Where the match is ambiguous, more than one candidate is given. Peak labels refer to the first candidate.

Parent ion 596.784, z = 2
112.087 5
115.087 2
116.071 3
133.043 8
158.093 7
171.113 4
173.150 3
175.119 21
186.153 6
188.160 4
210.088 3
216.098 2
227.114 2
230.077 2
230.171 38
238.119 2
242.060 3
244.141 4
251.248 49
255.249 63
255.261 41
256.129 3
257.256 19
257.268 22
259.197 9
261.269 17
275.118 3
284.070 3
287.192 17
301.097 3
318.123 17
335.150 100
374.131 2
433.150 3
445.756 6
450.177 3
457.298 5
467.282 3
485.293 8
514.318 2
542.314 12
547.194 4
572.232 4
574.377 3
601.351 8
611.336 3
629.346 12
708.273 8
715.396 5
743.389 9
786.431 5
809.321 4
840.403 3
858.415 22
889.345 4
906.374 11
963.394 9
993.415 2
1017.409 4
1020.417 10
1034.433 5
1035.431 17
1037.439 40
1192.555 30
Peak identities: 175.119 is y1+, 335.150 is y2+, 450.177 is y3+, 708.273 is y6+, 809.321 is y7+, 906.374 is y8+, 287.192 is b1+, 485.293 is b3+, 542.314 is b4+, 629.346 is b5+, 743.389 is b6+, 858.415 is b7+, 158.093 is y1-NH3+, 318.123 is y2-NH3+, 433.150 is y3-NH3+, 547.194 is y4-NH3+, 889.345 is y8-NH3+, 467.282 is b3-H2O+, 611.336 is b5-H2O+, 840.403 is b7-H2O+, 259.197 is a1+, 457.298 is a3+, 514.318 is a4+, 601.351 is a5+, 715.396 is a6+, 1192.555 is p+, 238.119 is int. PTG-H2O, 256.129 is int. PTG, 374.131 is int. GSND, 572.232 is int. PTGSND, 112.087 is immonium R-NH3, 133.043 is immonium C(cam), 230.171 is intact tag
Candidate: (+229.16)-GPTGSNDC(+57.02)R
Reliability: 99%
Runners-up: none
Intensity explained: 52%; Order not fixed by the main ion series: none

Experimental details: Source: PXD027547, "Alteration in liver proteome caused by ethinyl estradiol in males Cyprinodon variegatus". Origin (species): Cyprinodon variegatus. The sample: run type: fraction series; material: liver; sex: male; TMT mix: 5 ethinyl estradiol 100 ng/L pools and 5 solvent control (DMSO) pools; time: 7 days exposure. Enzyme: trypsin. These spectra were measured on LTQ Orbitrap Elite.